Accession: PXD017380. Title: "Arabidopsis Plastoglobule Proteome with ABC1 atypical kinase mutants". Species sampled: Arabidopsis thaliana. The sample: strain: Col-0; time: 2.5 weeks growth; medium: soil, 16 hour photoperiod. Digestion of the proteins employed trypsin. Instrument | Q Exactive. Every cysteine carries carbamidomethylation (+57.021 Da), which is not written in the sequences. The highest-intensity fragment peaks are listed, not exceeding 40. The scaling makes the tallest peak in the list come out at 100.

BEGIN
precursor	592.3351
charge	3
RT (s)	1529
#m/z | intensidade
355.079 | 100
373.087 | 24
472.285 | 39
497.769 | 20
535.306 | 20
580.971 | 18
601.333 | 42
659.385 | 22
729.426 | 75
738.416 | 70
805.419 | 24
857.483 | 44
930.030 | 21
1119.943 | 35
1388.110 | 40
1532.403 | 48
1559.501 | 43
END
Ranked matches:
1. GNKGTTFVLQKETVPR	90%
Formula: C78H131N23O24 | Calculated mass: 1773.9737 Da | Error: +5.5 ppm | Explained intensity: 46% | Bonds covered: 7 of 15 | Order taken from the database: G1-K3, G4-T5, T6-V8, T13-R16
Matched peaks:
- 729.426: y6
- 738.416: y13(2+)
- 857.483: y7
- 601.333: y5
- 472.285: y4
- 805.419: b8
- 659.385: y11(2+)